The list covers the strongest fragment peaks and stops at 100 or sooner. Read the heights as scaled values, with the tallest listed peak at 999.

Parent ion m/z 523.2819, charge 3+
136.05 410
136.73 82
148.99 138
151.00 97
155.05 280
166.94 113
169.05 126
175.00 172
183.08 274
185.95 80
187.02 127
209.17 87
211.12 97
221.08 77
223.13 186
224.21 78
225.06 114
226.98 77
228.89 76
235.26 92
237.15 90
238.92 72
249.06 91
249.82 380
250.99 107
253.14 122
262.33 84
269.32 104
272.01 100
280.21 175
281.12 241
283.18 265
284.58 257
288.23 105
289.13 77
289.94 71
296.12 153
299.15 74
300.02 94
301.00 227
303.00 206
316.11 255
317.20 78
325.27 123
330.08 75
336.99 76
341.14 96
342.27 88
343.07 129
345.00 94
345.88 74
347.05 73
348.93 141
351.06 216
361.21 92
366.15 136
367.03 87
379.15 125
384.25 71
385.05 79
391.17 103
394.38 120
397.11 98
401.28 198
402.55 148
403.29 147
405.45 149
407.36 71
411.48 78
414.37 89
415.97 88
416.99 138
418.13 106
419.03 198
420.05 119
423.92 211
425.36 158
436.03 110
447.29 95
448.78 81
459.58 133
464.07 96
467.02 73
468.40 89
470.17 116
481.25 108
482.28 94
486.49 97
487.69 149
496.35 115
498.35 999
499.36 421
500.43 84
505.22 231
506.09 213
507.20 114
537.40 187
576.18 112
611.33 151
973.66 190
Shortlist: {"S[Phospho]LPAFPTYLPLIR": 0.75, "SLPAFPT[Phospho]YLPLIR": 0.20}
Measured neutral mass: 1566.824 Da
Peak assignments under the best match: Imm-Y 136.05; y1 175.00; b2-H3PO4 183.08; y4++ 249.82; a2 253.14; b3-H3PO4 280.21; b2 281.12; y2 288.23; b7-H3PO4++ 348.93; y3-NH3 384.25; y3 401.28; y4 498.35; y4 isotope 499.36; y5 611.33

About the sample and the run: Organism of origin: Mus musculus. Data acquired on Orbitrap Fusion Lumos. The fragment scans are low resolution (about ±0.5 m/z).